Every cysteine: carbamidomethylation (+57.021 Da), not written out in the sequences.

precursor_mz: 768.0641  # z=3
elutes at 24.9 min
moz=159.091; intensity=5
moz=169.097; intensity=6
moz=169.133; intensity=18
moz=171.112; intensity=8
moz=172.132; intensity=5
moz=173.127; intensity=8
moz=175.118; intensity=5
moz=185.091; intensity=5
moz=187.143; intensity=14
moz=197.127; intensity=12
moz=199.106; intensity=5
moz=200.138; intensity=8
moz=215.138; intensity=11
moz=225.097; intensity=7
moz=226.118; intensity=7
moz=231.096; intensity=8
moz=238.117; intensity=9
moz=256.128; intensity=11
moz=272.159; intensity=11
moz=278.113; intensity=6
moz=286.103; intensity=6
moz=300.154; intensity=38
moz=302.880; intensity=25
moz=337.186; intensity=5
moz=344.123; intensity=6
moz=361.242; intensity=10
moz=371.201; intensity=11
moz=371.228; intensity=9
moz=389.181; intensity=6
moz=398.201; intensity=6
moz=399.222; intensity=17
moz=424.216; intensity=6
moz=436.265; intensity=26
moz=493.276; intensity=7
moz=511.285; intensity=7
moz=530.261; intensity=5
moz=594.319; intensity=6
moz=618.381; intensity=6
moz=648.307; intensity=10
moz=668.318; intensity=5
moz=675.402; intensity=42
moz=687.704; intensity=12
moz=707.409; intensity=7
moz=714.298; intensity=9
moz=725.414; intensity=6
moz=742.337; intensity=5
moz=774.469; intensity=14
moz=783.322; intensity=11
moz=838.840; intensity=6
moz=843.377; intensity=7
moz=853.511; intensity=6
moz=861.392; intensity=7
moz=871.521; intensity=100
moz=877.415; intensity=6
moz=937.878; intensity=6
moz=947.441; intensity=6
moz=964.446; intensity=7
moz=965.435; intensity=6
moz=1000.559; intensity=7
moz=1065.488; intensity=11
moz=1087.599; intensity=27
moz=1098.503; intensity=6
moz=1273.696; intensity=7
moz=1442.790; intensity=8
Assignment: ADIVMTQ[+0.9840]TPASVSEPVGGTVTIK (0.95)
Modified residues: deamidation on Q7
Formula: C99H168N24O36S
Calculated mass: 2301.1774 Da
Matched intensity: 63%
Bonds covered: 12 of 22
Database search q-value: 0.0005
Residues the ladder does not order: A1-I3, T6-T8, P9-A10, S11-V12, G18-V20, T21-K23
Marked peaks: internal PA (169.10) | internal PV-CO (169.13) | internal TP-CO (171.11) | internal TI-CO (187.14) | internal PV (197.13) | internal TP (199.11) | internal TI (215.14) | internal TQ[+0.9840] (231.10) | internal PAS-H2O (238.12) | internal PAS (256.13) | a3 (272.16) | b3 (300.15) | y3 (361.24) | a4 (371.23) | b4 (399.22) | y9++ (436.27) | internal PVGGTV (511.29) | b5 (530.26) | y6 (618.38) | y7 (675.40) | b7-H2O (742.34) | y8 (774.47) | y9-H2O (853.51) | b8 (861.39) | y9 (871.52) | y10 (1000.56) | y11 (1087.60) | b11-H2O (1098.50) | y13 (1273.70)

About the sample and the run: The analysed material came from Mus musculus. Experimental condition: genotype: wild type; treatment: anti-DBT antibody pull-down. The peptides result from digestion with trypsin. MS/MS on Q Exactive, fragmentation by HCD.